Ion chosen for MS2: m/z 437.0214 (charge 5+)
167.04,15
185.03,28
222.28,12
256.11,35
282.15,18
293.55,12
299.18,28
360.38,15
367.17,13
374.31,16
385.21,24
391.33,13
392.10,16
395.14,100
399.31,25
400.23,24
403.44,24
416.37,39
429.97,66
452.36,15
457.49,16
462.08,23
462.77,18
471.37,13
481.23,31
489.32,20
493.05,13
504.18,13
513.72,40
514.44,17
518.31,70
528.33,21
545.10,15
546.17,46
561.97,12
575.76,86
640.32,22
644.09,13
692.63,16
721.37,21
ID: R(+10)K(+8)ADGPPGPHDGGDR(+10)PSAEAR(+10) (prob. 0.99)
Calculated monoisotopic mass: 2180.0705 Da
Explained intensity: 53%
Protein match: TBC1 domain family member 10B (TBC1D10B, Q4KMP7)
Residues: 783-803
Peak annotations:
167.04,15 "unassigned"
185.03,28 "y(1)"
222.28,12 "unassigned"
256.11,35 "y(2)"
282.15,18 "unassigned"
293.55,12 "unassigned"
299.18,28 "unassigned"
360.38,15 "unassigned"
367.17,13 "y(3)-H2O"
374.31,16 "b(3)"
385.21,24 "y(3)"
391.33,13 "unassigned"
392.10,16 "unassigned"
395.14,100 "unassigned"
399.31,25 "b(8)²⁺"
400.23,24 "unassigned"
403.44,24 "unassigned"
416.37,39 "unassigned"
429.97,66 "y(12)³⁺"
452.36,15 "unassigned"
457.49,16 "unassigned"
462.08,23 "unassigned"
462.77,18 "unassigned"
471.37,13 "unassigned"
481.23,31 "y(14)³⁺"
489.32,20 "b(4)"
493.05,13 "unassigned"
504.18,13 "unassigned"
513.72,40 "y(15)³⁺"
514.44,17 "unassigned"
518.31,70 "y(10)²⁺"
528.33,21 "b(5)-H2O"
545.10,15 "unassigned"
546.17,46 "y(16)³⁺ or b(5)"
561.97,12 "unassigned"
575.76,86 "y(11)²⁺"
640.32,22 "y(6)"
644.09,13 "unassigned"
692.63,16 "unassigned"
721.37,21 "y(14)²⁺"

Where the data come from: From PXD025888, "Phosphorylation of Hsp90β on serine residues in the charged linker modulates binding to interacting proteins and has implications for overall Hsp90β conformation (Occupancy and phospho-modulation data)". The sample was obtained from Homo sapiens. MS used: Orbitrap Fusion. Low-resolution MS/MS; allow 0.5 m/z on fragment masses.